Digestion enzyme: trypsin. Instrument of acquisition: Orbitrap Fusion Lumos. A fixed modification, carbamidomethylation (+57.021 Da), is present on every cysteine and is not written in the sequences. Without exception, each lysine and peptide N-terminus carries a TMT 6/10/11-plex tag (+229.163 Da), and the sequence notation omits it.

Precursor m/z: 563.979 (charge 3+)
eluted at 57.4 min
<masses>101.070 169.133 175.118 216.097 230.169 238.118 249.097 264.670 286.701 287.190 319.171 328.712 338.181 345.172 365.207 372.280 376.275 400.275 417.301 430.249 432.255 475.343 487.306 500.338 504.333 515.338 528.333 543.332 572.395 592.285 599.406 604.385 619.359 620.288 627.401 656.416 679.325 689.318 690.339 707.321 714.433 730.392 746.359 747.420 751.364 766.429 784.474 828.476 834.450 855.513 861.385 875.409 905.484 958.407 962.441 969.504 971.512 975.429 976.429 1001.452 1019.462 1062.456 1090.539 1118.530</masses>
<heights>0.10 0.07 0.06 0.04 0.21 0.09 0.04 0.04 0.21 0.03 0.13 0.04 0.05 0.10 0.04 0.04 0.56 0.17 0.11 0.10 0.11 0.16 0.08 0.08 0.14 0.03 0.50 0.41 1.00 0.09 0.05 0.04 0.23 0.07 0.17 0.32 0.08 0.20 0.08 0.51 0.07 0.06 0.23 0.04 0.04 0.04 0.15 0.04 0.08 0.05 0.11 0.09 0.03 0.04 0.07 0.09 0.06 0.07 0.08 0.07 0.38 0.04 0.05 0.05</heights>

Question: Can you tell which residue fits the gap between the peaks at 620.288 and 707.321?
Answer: The difference is 87.033, which corresponds to serine (S), residue mass 87.032.

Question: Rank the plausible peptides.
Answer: DMSGSPASGVPVK
How sure: secure, 99%
Not ruled out: none

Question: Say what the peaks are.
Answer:
216.10 → int. ASG
230.17 → tag ion
286.70 → y3(2+)
376.28 → y1
475.34 → y2
572.40 → y3
620.29 → b4
679.33 → a5
707.32 → b5
875.41 → b7
962.44 → b8
1001.45 → b9-18
1019.46 → b9
1090.54 → a10
1118.53 → b10